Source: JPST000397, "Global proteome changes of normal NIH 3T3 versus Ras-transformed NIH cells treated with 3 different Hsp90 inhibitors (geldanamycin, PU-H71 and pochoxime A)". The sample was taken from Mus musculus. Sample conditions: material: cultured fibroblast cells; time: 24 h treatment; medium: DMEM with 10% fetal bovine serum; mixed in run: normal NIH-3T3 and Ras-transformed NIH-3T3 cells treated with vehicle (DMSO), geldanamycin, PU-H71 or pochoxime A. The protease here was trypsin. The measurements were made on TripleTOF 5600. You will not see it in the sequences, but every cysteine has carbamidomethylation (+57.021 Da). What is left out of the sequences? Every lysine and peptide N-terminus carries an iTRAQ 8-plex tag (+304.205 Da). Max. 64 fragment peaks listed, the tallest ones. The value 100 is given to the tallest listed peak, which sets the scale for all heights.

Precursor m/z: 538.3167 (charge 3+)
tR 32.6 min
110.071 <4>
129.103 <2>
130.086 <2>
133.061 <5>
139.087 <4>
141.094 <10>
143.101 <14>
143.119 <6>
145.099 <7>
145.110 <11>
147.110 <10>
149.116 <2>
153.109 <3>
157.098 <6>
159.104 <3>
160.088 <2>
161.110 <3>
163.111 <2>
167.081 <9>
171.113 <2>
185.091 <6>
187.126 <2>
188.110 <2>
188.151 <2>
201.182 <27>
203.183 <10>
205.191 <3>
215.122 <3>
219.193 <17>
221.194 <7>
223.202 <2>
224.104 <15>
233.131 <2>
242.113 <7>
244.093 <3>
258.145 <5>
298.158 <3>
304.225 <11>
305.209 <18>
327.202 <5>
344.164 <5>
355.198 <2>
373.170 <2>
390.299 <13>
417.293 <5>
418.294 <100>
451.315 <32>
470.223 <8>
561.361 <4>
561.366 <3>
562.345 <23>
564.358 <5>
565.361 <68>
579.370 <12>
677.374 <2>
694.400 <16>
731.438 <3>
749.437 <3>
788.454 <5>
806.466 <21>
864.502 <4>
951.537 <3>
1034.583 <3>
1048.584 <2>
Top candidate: LFPSGLDQK
Estimated probability: 0.99
Modifications: only the fixed ones
Formula: C60[13C]14H121N17[15N]2O20
Calculated mass: 1611.9446 Da
Mass error: -10.1 ppm
Share of listed intensity explained: 65%
Cleavages seen: 8 of 8
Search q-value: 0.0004
Protein match: Calreticulin (Calr, P14211)
Location: 112-120
Protein's organism: Mus musculus
Precursor neutral mass: 1611.928 Da
Residues whose order the peaks leave open: none
Marked peaks: 451.315 y(1), 579.370 y(2), 694.400 y(3), 864.502 y(5), 951.537 y(6), 1048.584 y(7), 418.294 b(1), 565.361 b(2), 749.437 b(4), 806.466 b(5), 1034.583 b(7), 561.361 y(2)-18, 562.345 y(2)-17, 677.374 y(3)-17, 731.438 b(4)-18, 788.454 b(5)-18, 390.299 a(1), 143.119 internal GL-28, 167.081 internal PS-18, 171.113 internal GL, 185.091 internal PS, 224.104 internal PSG-18, 242.113 internal PSG, 244.093 internal DQ, 258.145 internal SGL, 373.170 internal SGLD, 470.223 internal PSGLD, 305.209 cleaved tag